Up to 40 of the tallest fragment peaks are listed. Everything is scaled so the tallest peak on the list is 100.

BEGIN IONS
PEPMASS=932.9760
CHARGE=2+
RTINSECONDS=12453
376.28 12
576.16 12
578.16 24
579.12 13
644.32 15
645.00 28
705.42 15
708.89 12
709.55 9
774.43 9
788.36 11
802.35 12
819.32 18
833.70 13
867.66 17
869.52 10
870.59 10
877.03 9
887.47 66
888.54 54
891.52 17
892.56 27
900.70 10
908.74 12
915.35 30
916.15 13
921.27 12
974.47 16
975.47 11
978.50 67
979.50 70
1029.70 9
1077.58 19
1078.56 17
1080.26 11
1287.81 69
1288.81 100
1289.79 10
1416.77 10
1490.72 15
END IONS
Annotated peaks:
* 376.28 = y1
* 705.42 = y4
* 891.52 = y5
* 978.50 = y6
* 1077.58 = y7
* 1287.81 = y9
* 644.32 = y9^2+
* 1416.77 = y10
* 708.89 = y10^2+
* 578.16 = b5
* 788.36 = b7
* 887.47 = b8
* 974.47 = b9
* 869.52 = b8-H2O
* 975.47 = b9 13C
Possible peptides:
#1 DLGYEPLVSWEEAK[TMT6plex] [secure]
Modifications: a TMT 6/10/11-plex tag on K14; Precursor mass error: -4.4 ppm; Explained intensity: 41%; Bonds covered: 7 of 13; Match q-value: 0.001; Precursor neutral mass: 1863.937 Da

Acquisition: The sample was prepared from Rattus norvegicus. Sample details: strain: Han Wistar (RjHan:WI); time: 12 weeks on diet; diet: CDAA and CSAA animals mixed in one TMT plex. Digestion was done with trypsin. These are CID spectra acquired on Orbitrap Fusion Lumos. Low-resolution MS/MS; allow 0.5 m/z on fragment masses.